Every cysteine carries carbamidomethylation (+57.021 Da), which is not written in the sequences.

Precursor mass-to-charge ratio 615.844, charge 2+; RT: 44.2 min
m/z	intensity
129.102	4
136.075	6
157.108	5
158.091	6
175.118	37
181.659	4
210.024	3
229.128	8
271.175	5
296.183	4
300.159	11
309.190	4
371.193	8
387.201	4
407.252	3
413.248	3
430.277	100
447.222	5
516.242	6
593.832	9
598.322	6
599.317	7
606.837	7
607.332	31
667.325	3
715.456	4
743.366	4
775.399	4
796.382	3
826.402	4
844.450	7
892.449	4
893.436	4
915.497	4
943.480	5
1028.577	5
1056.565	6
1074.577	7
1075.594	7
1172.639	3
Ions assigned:
175.118	y1 +R
715.456	y6
1074.577	y9 +TEE
387.201	b3 +RTE
516.242	b4 +E
743.366	b6 +VQ
943.480	b8 +TV
1056.565	b9 +L
157.108	y1-H2O
158.091	y1-NH3
271.175	y2-NH3
826.402	b7-H2O
1028.577	a9
606.837	precursor-H2O^2+
607.332	precursor-NH3^2+
Candidate peptides:
- RTEEVQTVLR, 99%
Calculated mass: 1229.6728 Da; Matched intensity: 37%; Cleavages seen: 6 of 9; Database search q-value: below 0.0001; Protein: Probable oxidoreductase (Rv1257c, Q11061); Protein positions: 49-58; Neutral mass: 1229.673 Da; Order not shown by the fragments: T2-E3, V5-Q6, T7-V8

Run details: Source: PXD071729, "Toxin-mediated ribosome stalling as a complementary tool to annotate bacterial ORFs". The sample is from Mycobacterium tuberculosis H37Rv. The enzyme used for digestion was trypsin. The data come from Orbitrap Eclipse.